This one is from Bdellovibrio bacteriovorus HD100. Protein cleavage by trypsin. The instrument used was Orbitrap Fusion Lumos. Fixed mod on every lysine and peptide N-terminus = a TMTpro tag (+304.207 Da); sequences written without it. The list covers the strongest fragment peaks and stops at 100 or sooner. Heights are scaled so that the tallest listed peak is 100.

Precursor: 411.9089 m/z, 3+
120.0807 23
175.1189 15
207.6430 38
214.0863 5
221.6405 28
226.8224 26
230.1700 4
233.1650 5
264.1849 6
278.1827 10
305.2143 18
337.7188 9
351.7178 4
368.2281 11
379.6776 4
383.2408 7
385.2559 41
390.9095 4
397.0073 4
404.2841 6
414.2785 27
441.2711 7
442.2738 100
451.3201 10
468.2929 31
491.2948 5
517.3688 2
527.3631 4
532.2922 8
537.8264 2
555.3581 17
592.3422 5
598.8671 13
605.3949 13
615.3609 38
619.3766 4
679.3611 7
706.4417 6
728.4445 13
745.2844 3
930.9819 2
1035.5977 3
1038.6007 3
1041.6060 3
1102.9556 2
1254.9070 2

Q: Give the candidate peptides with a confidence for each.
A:
1. HLFM(ox)PIR (prob. 98%)

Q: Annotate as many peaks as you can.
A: 120.08 [immonium F] | 175.12 [y(1)] | 221.64 [b(1)²⁺] | 278.18 [b(2)²⁺] | 305.21 [whole tag] | 351.72 [b(3)²⁺] | 368.23 [y(3)-NH3] | 385.26 [y(3)] | 414.28 [a(1)] | 442.27 [b(1)] | 468.29 [y(4)-CH4SO] | 527.36 [a(2)] | 532.29 [y(4)] | 555.36 [b(2)] | 615.36 [y(5)-CH4SO] | 679.36 [y(5)] | 728.44 [y(6)-CH4SO]

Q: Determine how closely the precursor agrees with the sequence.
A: The calculated m/z is 411.9081, so the error is +2.0 ppm.

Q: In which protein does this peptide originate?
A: Glutamate--tRNA ligase (gltX, Q6MKR6), residues 449 to 455.

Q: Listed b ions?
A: b1, b2 and b3.

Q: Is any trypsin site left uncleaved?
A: It has none.